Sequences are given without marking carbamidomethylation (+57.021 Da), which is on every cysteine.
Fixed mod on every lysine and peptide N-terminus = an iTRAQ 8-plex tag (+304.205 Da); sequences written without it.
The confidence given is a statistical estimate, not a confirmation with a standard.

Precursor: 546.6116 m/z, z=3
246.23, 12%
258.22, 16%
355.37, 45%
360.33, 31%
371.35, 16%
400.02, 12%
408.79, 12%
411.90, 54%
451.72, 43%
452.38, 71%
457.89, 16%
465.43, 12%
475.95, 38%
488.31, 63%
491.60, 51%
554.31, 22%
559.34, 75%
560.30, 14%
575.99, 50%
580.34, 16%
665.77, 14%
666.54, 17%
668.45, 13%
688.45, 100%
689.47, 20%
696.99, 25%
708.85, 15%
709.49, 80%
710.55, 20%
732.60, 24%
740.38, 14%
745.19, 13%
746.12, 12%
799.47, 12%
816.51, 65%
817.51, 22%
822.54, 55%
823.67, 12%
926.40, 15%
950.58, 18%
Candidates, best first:
1. M[+15.9949]QELQEAQNAR | 99%
Elemental formula: C59[13C]7H112N21[15N]O24S; Calculated monoisotopic mass: 1636.8146 Da; Error: -1.0 ppm; Share of listed intensity explained: 70%; Measured neutral mass: 1636.813 Da
Marked peaks: {"y2": 246.23, "y3": 360.33, "y4": 488.31, "y5": 559.34, "y6": 688.45, "y7": 816.51, "y7++": 408.79, "y8++": 465.43, "b1": 452.38, "b2": 580.34, "b3": 709.49, "b4": 822.54, "b5": 950.58, "b5++": 475.95, "b7++": 575.99, "b9++": 696.99, "b10++": 732.60, "y7-NH3": 799.47, "y7-H2O++": 400.02, "y5 iso1": 560.30, "y6 iso1": 689.47, "b3 iso1": 710.55, "y7 iso1": 817.51, "b4 iso1": 823.67}

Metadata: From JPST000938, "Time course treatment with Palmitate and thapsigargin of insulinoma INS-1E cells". Organism: Rattus rattus. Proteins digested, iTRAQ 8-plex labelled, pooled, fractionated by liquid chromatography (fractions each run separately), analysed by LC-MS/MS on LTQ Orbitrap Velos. Sample conditions: material: INS-1E insulinoma cells; strain: INS-1E. Proteolysis: trypsin. Mass spectrometer: LTQ Orbitrap Velos. Fragmentation method: CID. Fragments were measured at unit resolution, so match them within 0.5 m/z.